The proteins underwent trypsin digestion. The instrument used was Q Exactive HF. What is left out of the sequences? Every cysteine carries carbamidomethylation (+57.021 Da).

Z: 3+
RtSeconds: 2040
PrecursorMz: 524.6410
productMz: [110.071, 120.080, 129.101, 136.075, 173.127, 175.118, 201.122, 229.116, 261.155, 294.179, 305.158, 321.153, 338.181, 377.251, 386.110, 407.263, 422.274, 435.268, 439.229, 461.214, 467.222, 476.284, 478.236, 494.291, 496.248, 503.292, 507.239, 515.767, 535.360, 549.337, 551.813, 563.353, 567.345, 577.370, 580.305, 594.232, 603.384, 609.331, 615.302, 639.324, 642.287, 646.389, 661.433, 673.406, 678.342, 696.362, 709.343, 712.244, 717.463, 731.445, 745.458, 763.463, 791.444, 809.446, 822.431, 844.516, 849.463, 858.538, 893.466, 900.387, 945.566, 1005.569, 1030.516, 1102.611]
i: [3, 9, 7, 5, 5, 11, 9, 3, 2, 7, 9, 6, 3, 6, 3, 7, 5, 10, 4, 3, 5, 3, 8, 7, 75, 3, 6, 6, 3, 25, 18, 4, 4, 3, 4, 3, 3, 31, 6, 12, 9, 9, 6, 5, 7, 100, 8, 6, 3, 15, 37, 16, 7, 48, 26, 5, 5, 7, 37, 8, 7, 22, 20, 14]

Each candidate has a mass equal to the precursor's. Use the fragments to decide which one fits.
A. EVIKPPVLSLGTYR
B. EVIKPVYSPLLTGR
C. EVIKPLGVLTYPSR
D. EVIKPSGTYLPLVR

A - EVIKPPVLSLGTYR. b and y ions matched to peaks: 14 for A, 7 for B, 7 for C and 7 for D.

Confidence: 99%
Fragment ions:
m/z 696.362: y6
m/z 496.248: y4
m/z 809.446: y7
m/z 745.458: b7-H2O
m/z 609.331: y5
m/z 549.337: b5-H2O
m/z 1005.569: y9
m/z 551.813: y10 2+
m/z 763.463: b7
m/z 1102.611: y10
m/z 175.118: y1
m/z 201.122: a2
m/z 646.389: b6-H2O
m/z 478.236: y4-H2O
m/z 858.538: b8-H2O
m/z 945.566: b9-H2O
m/z 407.263: internal-PPVL
m/z 294.179: internal-PPV
m/z 791.444: y7-H2O
m/z 678.342: y6-H2O
m/z 494.291: internal-PPVLS
m/z 321.153: y2-NH3
m/z 422.274: internal-KPPV
m/z 136.075: imm(Y)
m/z 439.229: y3
m/z 567.345: b5
m/z 338.181: y2
m/z 229.116: b2
m/z 503.292: y9 2+